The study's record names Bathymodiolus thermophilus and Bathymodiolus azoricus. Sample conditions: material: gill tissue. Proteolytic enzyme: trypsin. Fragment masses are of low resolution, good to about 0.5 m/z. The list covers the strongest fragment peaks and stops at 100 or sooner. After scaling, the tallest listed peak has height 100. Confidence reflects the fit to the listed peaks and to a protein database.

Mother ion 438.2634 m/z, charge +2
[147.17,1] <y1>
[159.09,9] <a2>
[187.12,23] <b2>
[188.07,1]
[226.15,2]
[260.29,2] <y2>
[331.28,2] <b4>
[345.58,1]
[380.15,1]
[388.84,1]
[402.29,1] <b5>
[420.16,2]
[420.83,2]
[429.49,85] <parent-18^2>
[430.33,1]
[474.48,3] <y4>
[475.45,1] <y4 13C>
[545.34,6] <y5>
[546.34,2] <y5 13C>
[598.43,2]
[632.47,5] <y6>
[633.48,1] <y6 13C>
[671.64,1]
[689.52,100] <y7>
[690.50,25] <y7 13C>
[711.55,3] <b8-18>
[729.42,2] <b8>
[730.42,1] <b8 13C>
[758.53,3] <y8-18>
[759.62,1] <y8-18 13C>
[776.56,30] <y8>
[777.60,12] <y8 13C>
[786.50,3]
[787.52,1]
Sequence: VSGSATIIK
Assignment confidence: 0.99
Modified residues: none
Elemental formula: C38H70N10O13
Error: -0.2 ppm
Cleavages seen: 7 of 8
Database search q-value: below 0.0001
Precursor neutral mass: 874.512 Da